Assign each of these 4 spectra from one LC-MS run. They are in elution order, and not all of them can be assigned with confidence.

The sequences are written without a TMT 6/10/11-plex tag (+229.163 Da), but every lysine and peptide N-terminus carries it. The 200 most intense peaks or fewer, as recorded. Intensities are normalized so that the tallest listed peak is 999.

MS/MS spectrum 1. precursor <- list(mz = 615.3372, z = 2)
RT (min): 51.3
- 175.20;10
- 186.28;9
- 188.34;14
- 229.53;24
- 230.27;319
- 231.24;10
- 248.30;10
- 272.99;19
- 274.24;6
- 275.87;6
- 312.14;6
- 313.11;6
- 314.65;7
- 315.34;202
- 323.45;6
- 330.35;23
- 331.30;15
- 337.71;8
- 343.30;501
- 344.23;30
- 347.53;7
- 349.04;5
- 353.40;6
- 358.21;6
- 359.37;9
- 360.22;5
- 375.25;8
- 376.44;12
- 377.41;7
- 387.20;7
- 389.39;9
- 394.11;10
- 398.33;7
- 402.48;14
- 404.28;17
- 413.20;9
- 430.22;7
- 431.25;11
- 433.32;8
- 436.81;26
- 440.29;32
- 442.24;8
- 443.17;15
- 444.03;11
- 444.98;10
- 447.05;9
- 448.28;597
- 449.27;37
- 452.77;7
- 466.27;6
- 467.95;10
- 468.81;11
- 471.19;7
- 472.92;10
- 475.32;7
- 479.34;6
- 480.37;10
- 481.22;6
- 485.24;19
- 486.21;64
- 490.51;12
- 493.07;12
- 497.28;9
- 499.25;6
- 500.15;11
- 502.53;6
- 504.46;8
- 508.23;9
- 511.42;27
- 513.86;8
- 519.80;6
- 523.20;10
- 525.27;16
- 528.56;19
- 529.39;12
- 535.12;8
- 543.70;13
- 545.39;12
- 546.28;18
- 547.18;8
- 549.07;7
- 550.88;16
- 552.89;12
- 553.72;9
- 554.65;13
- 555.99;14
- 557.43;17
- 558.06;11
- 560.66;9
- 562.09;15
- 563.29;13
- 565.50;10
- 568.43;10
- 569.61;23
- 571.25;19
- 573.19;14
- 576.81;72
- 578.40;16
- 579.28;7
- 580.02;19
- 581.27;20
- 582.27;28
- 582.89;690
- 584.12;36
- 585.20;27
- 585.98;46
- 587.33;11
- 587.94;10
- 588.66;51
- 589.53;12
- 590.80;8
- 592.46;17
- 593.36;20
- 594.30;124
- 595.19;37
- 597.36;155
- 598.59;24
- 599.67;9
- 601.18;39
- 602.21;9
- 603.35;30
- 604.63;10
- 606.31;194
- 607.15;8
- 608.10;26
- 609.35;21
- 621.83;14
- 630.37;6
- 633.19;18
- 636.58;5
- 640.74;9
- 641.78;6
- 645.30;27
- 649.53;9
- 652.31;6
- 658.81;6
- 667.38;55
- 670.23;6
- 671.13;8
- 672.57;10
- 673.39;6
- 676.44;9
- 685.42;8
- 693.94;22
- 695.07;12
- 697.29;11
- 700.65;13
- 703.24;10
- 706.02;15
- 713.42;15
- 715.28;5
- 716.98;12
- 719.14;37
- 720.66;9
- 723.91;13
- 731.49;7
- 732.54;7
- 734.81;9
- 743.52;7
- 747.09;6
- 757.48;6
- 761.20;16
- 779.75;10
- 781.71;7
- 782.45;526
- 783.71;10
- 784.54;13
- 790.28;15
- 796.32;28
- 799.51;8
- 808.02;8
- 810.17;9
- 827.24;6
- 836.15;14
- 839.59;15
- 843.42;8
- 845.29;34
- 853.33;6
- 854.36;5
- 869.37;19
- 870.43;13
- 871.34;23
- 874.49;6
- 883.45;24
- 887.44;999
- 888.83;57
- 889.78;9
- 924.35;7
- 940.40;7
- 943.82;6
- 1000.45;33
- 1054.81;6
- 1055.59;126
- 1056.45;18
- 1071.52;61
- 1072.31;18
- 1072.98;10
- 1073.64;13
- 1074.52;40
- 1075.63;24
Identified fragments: a1 (315.34), b1 (343.30), b2 (440.29), y4 (448.28), y4 M+1 (449.27), b3 (511.42), parent-18^2+ (606.31), y6-17 (645.30), b5 (667.38), b6 (782.45), b7 (883.45), y9 (887.44), b9 (1055.59), b9 M+1 (1056.45)
Suggested sequence: IPAGVDTGDR
Confidence: very likely, 95%

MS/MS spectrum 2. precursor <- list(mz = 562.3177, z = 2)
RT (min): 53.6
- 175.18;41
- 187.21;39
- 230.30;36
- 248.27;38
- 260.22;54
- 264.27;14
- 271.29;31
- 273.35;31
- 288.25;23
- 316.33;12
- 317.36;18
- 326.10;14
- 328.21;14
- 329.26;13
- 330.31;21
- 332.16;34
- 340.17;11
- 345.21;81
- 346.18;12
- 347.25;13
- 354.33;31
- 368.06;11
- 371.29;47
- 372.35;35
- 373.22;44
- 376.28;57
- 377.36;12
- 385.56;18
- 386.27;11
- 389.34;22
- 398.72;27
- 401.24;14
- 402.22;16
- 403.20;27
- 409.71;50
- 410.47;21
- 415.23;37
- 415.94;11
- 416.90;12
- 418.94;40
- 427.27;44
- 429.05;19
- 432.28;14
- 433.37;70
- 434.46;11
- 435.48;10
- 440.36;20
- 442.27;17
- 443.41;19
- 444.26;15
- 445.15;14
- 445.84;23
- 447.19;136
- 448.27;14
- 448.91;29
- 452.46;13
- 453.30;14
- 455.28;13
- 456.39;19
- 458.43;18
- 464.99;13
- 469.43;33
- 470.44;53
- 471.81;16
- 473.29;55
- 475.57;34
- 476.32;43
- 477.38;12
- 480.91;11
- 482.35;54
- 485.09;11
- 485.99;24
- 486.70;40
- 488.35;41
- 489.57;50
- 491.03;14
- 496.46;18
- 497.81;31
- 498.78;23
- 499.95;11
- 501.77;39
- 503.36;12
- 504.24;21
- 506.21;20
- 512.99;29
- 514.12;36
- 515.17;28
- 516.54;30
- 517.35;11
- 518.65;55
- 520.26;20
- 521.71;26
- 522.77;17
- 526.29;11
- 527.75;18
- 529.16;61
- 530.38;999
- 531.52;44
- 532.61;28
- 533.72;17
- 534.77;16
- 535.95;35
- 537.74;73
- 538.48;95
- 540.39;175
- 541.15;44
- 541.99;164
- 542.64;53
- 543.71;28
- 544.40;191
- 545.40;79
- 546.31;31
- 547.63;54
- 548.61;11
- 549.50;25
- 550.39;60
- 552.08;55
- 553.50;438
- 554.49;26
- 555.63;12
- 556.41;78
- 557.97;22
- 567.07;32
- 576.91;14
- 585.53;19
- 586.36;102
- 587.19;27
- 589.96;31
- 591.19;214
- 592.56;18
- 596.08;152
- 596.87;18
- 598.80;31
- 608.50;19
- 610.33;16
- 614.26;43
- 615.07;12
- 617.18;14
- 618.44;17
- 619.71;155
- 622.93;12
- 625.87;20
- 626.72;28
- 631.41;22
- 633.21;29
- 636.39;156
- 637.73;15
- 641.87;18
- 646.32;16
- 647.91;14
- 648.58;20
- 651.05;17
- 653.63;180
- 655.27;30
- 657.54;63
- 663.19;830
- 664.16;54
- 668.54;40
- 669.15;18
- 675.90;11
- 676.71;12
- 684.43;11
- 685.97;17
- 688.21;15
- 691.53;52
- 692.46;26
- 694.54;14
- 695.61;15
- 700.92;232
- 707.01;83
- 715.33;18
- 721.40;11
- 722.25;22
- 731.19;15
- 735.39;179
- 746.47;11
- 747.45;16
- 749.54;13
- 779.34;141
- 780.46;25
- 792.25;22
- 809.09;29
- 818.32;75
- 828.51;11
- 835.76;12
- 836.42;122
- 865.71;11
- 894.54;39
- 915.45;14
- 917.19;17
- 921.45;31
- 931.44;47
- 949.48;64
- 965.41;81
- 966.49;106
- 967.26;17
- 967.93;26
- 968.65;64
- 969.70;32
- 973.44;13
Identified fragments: y1 (175.18), y2 (288.25), b1 (345.21), y3-18 (371.29), y3 (389.34), b3 (473.29), y4 (488.35), parent-18^2+ (553.50), b4 (636.39), b5 (735.39), y7 (779.34), y7 M+1 (780.46), b6 (836.42), b7 (949.48)
Suggested sequence: DGAYVTLR
Confidence: likely, 75%

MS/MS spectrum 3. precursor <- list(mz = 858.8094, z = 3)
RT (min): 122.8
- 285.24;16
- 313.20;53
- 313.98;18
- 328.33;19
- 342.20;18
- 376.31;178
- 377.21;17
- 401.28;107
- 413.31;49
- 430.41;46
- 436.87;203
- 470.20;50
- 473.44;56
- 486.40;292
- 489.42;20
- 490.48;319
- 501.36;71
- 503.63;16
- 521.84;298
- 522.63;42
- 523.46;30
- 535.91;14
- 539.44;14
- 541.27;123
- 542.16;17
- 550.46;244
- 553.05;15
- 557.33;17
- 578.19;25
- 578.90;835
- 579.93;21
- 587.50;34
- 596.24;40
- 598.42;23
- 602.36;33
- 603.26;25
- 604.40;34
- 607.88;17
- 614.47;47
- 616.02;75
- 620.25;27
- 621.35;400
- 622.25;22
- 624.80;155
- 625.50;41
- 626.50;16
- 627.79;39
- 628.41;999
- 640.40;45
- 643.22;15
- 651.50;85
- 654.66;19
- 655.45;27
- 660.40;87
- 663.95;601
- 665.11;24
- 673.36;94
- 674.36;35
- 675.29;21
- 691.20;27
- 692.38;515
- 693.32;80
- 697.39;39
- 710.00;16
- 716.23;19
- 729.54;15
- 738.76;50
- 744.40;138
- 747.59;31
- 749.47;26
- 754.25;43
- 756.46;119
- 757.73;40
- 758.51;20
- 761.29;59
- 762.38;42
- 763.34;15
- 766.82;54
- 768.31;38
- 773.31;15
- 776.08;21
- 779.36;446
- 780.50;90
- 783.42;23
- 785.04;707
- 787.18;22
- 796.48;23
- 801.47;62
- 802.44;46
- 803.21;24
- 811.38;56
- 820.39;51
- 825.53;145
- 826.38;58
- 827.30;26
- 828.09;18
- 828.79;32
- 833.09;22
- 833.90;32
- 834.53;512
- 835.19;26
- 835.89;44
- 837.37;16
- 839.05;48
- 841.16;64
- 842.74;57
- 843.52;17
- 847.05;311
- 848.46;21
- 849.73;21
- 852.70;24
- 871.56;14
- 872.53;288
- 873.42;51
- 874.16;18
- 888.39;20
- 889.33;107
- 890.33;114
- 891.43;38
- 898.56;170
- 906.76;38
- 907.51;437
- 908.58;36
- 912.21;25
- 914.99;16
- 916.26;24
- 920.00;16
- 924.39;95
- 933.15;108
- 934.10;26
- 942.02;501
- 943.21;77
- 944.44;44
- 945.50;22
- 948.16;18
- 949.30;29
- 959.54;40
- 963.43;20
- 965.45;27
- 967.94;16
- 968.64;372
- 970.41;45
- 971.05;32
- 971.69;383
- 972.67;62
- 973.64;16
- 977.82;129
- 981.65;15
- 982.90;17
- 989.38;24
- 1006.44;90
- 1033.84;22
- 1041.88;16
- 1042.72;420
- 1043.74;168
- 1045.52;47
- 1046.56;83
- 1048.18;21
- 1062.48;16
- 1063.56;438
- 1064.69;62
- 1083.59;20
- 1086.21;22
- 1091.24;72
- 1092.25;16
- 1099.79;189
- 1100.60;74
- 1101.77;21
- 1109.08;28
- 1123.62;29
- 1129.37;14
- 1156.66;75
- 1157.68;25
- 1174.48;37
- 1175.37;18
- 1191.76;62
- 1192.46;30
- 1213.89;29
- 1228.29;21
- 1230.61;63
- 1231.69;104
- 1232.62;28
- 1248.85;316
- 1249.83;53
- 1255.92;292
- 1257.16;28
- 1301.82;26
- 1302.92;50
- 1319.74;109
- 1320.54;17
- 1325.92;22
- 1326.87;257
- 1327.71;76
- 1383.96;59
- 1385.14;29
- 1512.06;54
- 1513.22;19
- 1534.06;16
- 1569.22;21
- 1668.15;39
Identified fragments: y1 (376.31), y1 M+1 (377.21), b2 (430.41), b8^2+ (436.87), b9^2+ (486.40), y2 (490.48), b3 (501.36), b11^2+ (550.46), b12^2+ (578.90), b4 (602.36), y3 (621.35), y3 M+1 (622.25), y10^2+ (624.80), b13^2+ (628.41), y11^2+ (660.40), b14^2+ (663.95), b5 (673.36), b5 M+1 (674.36), y4 (692.38), y4 M+1 (693.32), b6 (744.40), b16^2+ (756.46), y5 (779.36), y5 M+1 (780.50), b17^2+ (785.04), b7 (801.47), b18-18^2+ (825.53), b18^2+ (834.53), b8 (872.53), b8 M+1 (873.42), b19^2+ (898.56), y6 (907.51), y6 M+1 (908.58), b20-18^2+ (933.15), b20^2+ (942.02), b21-18^2+ (968.64), b9 (971.69), b9 M+1 (972.67), b21^2+ (977.82), y7 (1006.44), b10 (1042.72), b10 M+1 (1043.74), y8-17 (1046.56), y8 (1063.56), y8 M+1 (1064.69), b11 (1099.79), b11 M+1 (1100.60), b12 (1156.66), b12 M+1 (1157.68), y9 (1191.76), y10-17 (1231.69), y10-17 M+1 (1232.62), y10 (1248.85), y10 M+1 (1249.83), b13 (1255.92), y11 (1319.74), y11 M+1 (1320.54), b14 (1326.87), b14 M+1 (1327.71), b15 (1383.96), b15 M+1 (1385.14), b16 (1512.06), b16 M+1 (1513.22), b18 (1668.15)
Suggested sequence: SLATAAGAVAGGVAGQGVQSAMNK
Confidence: near certain, 99%

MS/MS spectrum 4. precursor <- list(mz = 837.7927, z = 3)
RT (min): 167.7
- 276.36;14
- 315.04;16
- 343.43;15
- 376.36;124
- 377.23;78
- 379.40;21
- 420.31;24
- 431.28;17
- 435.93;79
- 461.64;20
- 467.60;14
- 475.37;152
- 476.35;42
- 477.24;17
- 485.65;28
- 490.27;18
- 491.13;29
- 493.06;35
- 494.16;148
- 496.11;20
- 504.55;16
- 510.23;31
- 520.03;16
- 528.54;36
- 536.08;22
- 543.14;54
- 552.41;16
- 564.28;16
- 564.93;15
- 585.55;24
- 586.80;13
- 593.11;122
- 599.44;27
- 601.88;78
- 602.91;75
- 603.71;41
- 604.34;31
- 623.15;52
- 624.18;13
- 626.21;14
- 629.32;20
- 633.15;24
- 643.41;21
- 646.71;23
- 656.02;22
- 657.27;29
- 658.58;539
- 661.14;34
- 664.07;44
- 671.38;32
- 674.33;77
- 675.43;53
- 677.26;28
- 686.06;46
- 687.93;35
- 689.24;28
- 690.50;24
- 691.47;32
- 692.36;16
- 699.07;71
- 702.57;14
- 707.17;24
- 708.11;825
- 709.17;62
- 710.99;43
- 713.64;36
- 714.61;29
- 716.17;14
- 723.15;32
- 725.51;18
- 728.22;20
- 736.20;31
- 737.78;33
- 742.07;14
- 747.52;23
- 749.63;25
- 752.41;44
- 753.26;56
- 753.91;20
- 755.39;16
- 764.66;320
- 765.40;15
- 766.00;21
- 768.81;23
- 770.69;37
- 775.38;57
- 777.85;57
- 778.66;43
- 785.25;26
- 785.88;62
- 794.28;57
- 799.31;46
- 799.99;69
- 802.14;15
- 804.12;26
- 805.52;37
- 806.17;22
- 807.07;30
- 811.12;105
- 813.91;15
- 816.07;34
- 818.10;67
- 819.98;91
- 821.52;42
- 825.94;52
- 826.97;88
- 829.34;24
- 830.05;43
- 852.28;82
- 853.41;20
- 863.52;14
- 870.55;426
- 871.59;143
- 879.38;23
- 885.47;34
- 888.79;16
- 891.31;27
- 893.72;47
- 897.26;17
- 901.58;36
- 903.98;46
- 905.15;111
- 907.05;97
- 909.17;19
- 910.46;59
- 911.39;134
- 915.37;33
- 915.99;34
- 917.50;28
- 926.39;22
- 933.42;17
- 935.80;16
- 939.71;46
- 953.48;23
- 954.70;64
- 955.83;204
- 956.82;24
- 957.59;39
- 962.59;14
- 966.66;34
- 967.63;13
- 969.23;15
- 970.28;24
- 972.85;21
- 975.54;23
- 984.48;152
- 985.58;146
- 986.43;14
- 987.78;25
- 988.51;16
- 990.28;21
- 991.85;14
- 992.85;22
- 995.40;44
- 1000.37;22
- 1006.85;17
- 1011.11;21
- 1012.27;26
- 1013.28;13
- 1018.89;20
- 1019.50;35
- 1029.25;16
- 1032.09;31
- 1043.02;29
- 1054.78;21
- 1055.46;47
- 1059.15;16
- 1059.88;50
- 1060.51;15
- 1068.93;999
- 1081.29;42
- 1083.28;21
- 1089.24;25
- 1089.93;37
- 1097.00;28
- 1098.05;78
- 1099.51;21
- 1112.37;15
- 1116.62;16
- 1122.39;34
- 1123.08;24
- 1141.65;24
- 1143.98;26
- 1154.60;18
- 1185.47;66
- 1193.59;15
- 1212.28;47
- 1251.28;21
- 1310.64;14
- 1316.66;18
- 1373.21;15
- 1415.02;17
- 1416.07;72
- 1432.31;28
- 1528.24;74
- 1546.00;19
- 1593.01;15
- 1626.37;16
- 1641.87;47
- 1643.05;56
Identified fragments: y1 (376.36), y2 (475.37), y2 M+1 (476.35), b6^2+ (494.16), b9^2+ (658.58), b10^2+ (708.11), b4 (752.41), b11^2+ (764.66), y6 (870.55), y6 M+1 (871.59), y7 (984.48), b17^2+ (1068.93), b12 (1641.87), b12 M+1 (1643.05)
Suggested sequence: M(+15.99)EM(+15.99)VSFSELVLNPVAQVK
Confidence: very likely, 95%

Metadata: Protease used: trypsin. Instrument: Orbitrap Fusion Lumos; fragmentation: CID. Fragment m/z values are accurate only to about 0.5.